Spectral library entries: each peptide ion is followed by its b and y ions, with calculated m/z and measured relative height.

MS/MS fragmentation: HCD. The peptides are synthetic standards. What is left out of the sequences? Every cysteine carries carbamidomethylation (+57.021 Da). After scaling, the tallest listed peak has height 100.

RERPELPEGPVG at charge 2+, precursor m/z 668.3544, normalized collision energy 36
175.108,1 = y2
272.160,6 = y3
286.151,3 = b2
329.182,4 = y4
391.219,2 = b6++
439.746,2 = b7++
442.252,3 = b3
504.267,14 = b8++
532.778,5 = b9++
539.305,1 = b4
555.277,8 = y6
581.304,7 = b10++
630.838,3 = b11++
668.347,100 = b5
668.361,100 = y7
781.432,1 = b6
894.457,1 = y9
1007.527,1 = b8
1050.558,2 = y10
1064.548,1 = b9
1161.601,1 = b10
1179.600,1 = y11

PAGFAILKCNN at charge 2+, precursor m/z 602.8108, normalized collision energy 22
133.061,23 = y1
169.097,41 = b2
226.119,24 = b3
247.104,13 = y2
373.187,51 = b4
407.134,26 = y3
444.224,55 = b5
535.229,64 = y4
536.784,49 = b10++
557.308,86 = b6
648.313,100 = y5
670.392,57 = b7
761.397,67 = y6
798.487,15 = b8
832.435,89 = y7
958.518,12 = b9
1036.524,79 = y9
1072.561,16 = b10
1107.562,27 = y10

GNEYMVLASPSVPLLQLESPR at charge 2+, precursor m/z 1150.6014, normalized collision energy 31
172.072,3 = b2
175.119,6 = y1
272.172,7 = y2
301.114,8 = b3
359.204,10 = y3
464.178,5 = b4
488.246,3 = y4
595.218,6 = b5
601.330,4 = y5
694.286,11 = b6
729.389,5 = y6
807.371,5 = b7
842.473,2 = y7
878.408,4 = b8
965.440,4 = b9
1052.610,32 = y9
1151.678,3 = y10
1238.710,4 = y11
1335.763,100 = y12
1422.795,63 = y13
1493.832,43 = y14
1606.916,31 = y15
1705.985,11 = y16

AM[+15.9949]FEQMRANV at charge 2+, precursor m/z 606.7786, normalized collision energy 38
118.086,4 = y1
219.080,47 = b2
366.148,7 = b3
459.267,14 = y4
590.308,23 = y5
718.366,48 = y6
847.409,37 = y7
994.477,100 = y8